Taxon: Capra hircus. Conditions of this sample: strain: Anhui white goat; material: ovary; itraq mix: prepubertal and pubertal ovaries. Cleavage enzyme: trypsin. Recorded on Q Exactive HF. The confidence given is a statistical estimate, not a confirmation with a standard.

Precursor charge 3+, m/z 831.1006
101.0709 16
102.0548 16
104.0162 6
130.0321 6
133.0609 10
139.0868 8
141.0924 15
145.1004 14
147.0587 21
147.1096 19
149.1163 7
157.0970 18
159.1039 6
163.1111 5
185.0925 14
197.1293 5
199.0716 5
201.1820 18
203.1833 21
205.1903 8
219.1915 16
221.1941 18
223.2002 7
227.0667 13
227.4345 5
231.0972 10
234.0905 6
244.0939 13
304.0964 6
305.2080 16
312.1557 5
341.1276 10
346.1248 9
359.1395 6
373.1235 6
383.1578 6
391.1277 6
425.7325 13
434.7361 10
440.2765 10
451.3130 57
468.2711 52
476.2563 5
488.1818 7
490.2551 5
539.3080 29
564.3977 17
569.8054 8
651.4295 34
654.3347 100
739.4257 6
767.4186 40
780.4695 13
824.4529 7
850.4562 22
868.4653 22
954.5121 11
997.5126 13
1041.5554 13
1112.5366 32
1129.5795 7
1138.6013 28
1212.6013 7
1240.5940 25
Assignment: (+304.21)-YADLTEDQLPSC(+71.04)ESLK(+304.21)
Confidence: 90%
Other candidates: n/a
Modified residues: an iTRAQ 8-plex tag on the N-terminus, propionamide on C12 and an iTRAQ 8-plex tag on K16 | Error: +1.1 ppm | Share of listed intensity explained: 66% | Bonds covered: 15 of 15 | Neutral mass: 2490.280 Da | Order taken from the database: none
Fragment annotation:
  101.0709 imm(Q)
  102.0548 imm(E)
  157.0970 int. PS-28
  185.0925 int. PS
  231.0972 int. TE
  304.0964 int. C(+71.04)E
  305.2080 cleaved tag
  346.1248 int. TED
  391.1277 int. SC(+71.04)E
  440.2765 a1
  451.3130 y1
  468.2711 b1
  539.3080 b2
  564.3977 y2
  569.8054 y7(2+)
  651.4295 y3
  654.3347 b3
  739.4257 a4
  767.4186 b4
  780.4695 y4
  850.4562 b5-18
  868.4653 b5
  954.5121 y5
  997.5126 b6
  1041.5554 y6
  1112.5366 b7
  1138.6013 y7
  1212.6013 a8
  1240.5940 b8